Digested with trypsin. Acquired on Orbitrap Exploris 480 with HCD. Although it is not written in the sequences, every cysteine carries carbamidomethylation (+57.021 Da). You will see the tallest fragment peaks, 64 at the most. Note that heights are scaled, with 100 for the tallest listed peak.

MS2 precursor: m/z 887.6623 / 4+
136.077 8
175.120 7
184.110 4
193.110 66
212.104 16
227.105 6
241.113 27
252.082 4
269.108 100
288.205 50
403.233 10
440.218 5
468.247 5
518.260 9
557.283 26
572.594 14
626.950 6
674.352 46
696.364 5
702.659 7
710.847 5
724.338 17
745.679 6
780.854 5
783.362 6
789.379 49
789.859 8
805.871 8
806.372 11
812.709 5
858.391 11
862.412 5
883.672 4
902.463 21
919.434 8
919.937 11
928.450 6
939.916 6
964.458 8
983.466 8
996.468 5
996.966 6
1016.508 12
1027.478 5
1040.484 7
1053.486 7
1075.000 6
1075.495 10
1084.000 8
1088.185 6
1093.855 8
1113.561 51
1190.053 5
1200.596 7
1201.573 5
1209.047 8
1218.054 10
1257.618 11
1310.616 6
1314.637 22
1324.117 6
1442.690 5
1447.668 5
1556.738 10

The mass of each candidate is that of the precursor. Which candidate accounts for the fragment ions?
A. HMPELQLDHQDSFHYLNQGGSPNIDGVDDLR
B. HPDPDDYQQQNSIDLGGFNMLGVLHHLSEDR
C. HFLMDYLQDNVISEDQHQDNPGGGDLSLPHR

(A)
Matched fragment ions of the b and y series: 28 for A, 1 for B and 1 for C.

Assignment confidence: confident
Assigned peaks: 175.120 = y1 | 288.205 = y2 | 403.233 = y3 | 518.260 = y4 | 674.352 = y6 | 789.379 = y7 | 902.463 = y8 | 1016.508 = y9 | 1113.561 = y10 | 557.283 = y10++ | 1200.596 = y11 | 1257.618 = y12 | 1314.637 = y13 | 1442.690 = y14 | 1556.738 = y15 | 1093.855 = y29+++ | 269.108 = b2 | 964.458 = b8 | 789.859 = b13++ | 858.391 = b14++ | 572.594 = b14+++ | 939.916 = b15++ | 626.950 = b15+++ | 996.468 = b16++ | 1053.486 = b17++ | 702.659 = b17+++ | 783.362 = b20+++ | 1218.054 = b21++ | 780.854 = b13-H2O++ | 1209.047 = b21-H2O++ | 241.113 = a2 | 184.110 = int. PN-CO | 212.104 = int. PN | 227.105 = int. PE | 440.218 = int. PNID | 468.247 = int. PELQ | 696.364 = int. PELQLD | 136.077 = immonium Y | 996.966 = b16++ isotope